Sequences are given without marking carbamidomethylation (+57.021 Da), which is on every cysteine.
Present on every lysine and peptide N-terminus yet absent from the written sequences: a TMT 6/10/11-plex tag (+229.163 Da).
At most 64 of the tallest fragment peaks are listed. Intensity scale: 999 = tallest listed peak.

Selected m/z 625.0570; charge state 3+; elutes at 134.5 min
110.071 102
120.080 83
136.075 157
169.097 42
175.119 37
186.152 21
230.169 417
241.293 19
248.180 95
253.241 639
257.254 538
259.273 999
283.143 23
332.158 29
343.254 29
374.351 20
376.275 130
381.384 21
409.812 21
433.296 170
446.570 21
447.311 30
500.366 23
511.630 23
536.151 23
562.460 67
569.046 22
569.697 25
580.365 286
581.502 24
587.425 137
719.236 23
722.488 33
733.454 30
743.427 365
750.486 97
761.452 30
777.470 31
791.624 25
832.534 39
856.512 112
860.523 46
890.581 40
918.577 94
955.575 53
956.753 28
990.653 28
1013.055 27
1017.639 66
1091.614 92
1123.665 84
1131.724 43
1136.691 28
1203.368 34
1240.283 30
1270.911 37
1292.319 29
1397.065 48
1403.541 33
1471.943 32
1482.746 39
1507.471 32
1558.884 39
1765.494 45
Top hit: KYPAVIYFGK
How sure: 99%
Elemental formula: C84[13C]12H148N15[15N]3O19; Precursor mass error: +0.5 ppm; Explained intensity: 39%; Bond coverage: 8 of 9; Measured neutral mass: 1872.149 Da
Annotated peaks:
120.08: imm(F)
136.08: imm(Y)
230.17: whole tag
332.16: int. YPA
376.28: y1
433.30: y2
580.37: y3
587.43: b1
722.49: a2
733.45: b2-NH3
743.43: y4
750.49: b2
856.51: y5
890.58: a4
918.58: b4
955.58: y6
1017.64: b5
1123.67: y8

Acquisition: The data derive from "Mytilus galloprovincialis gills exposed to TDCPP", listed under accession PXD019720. The sample comes from Mytilus galloprovincialis. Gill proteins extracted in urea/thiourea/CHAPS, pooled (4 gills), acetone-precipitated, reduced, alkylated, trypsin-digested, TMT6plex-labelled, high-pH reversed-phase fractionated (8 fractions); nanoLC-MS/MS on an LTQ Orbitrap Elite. Conditions of this sample: run type: fraction series; material: gills; mixed conditions: control, solvent control (acetone) and TDCPP 10 µg/L at 7 and 28 days; extract: high pH reversed-phase peptide fraction; fraction: fraction 8. The digest was prepared with trypsin. The experiment used LTQ Orbitrap Elite as its mass spectrometer.